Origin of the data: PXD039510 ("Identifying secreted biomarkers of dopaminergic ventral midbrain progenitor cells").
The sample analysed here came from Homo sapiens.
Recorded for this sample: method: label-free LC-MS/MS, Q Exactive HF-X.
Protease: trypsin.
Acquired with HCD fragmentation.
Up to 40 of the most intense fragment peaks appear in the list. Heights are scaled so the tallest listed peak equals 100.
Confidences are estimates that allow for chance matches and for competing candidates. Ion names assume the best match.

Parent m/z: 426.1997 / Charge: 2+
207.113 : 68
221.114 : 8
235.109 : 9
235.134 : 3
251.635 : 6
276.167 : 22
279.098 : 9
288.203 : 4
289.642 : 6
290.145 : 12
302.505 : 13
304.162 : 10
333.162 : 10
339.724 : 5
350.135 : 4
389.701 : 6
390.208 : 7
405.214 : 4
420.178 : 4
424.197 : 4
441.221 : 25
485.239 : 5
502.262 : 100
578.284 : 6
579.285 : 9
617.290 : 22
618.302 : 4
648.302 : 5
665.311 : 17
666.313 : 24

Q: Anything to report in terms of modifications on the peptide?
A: Nope.

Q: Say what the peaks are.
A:
a(2) 207.113
b(2) 235.109
y(4)++ 251.635
y(2) 276.167
int. YD 279.098
b(3) 350.135
y(3) 405.214
y(4)-NH3 485.239
y(4) 502.262
y(5) 617.290

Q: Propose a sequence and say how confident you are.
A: AYDPETR (confident, 98%)